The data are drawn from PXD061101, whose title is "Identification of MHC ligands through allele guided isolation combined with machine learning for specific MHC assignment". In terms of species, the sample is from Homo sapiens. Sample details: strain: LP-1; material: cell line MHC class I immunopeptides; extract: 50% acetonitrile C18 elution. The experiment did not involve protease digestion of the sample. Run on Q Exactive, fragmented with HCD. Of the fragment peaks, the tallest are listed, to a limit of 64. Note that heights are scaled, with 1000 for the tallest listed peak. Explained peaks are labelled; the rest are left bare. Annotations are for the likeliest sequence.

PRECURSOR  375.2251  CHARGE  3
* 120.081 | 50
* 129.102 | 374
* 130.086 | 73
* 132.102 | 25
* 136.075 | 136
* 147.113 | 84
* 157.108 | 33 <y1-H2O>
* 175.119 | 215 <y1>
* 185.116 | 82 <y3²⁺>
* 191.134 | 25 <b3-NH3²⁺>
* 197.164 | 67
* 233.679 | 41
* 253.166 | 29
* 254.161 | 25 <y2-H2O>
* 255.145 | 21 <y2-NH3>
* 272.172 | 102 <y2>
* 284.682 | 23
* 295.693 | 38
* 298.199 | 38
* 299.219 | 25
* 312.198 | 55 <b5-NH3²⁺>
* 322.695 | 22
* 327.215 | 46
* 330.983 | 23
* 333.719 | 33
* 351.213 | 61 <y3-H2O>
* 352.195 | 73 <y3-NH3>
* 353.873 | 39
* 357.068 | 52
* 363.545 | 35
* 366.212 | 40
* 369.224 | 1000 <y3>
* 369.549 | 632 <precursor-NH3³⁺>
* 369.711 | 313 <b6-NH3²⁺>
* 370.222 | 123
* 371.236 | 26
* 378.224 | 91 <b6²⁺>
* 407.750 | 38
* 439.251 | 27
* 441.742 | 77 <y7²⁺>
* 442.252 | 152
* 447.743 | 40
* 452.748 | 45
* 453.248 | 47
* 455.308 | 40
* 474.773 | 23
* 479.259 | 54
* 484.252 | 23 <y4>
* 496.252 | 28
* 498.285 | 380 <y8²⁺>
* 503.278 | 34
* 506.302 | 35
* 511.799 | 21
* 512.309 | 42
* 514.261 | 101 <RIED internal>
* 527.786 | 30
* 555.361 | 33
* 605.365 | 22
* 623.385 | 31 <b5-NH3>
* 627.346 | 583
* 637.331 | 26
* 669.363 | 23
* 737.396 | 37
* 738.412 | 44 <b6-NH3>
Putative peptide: KIRIEDPPR - very strong, 99%
Mods: none; Elemental formula: C49H86N16O14; Theoretical neutral mass: 1122.6509 Da; Bond coverage: 6 of 8; Protein: Actin-related protein 2 (ACTR2, P61160); Protein positions: 341-349; Neutral mass: 1122.653 Da